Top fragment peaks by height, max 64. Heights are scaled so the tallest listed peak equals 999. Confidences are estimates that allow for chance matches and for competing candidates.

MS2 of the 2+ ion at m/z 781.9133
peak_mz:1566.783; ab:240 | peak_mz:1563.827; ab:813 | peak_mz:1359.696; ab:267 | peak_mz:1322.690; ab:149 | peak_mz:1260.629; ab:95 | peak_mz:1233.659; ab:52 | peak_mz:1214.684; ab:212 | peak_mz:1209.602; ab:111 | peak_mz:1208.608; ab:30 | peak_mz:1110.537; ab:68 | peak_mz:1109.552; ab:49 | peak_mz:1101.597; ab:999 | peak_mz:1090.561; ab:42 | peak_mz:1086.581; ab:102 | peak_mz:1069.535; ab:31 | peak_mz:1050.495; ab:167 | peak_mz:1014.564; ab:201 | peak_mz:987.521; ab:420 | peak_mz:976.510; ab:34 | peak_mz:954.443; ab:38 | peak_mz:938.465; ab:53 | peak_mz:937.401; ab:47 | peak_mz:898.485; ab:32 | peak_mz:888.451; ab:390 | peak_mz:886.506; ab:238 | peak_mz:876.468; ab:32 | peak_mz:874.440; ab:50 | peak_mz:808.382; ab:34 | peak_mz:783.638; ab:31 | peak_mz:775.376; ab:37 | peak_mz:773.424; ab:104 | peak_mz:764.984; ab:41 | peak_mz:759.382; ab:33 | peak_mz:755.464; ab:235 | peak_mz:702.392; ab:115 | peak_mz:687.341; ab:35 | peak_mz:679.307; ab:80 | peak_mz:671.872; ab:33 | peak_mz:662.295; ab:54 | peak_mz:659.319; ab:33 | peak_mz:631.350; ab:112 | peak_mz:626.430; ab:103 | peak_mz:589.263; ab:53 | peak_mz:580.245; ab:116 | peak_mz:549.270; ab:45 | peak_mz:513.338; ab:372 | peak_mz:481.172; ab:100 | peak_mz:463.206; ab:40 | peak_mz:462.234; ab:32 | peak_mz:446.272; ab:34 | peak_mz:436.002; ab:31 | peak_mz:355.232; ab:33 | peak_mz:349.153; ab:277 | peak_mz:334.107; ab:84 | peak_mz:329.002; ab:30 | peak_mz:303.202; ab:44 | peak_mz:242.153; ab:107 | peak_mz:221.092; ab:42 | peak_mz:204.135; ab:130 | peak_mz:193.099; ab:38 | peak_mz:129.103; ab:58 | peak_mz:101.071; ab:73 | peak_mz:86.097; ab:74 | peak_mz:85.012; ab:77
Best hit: GYQISQMELPIVGK (prob. 0.99)
Modifications: none
Precursor mass error: -3.4 ppm
Marked peaks: {"y2": 204.135, "y3": 303.202, "y5": 513.338, "y6": 626.430, "y7": 755.464, "y8": 886.506, "y9": 1014.564, "y10": 1101.597, "y11": 1214.684, "y12^2": 671.872, "b2": 221.092, "b3": 349.153, "b4": 462.234, "b5": 549.270, "b8": 937.401, "b9": 1050.495, "b11": 1260.629, "b12": 1359.696, "y1-H2O": 129.103, "b6-H2O": 659.319, "a2": 193.099, "immonium L/I": 86.097, "immonium Q": 101.071}

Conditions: organism=Pseudomonas fluorescens. Experimental condition: material: cells; medium: BHI broth; time: 24 h growth; extract: whole-cell lysate, tryptic digest. enzyme=trypsin. MS/MS acquired on TripleTOF 6600.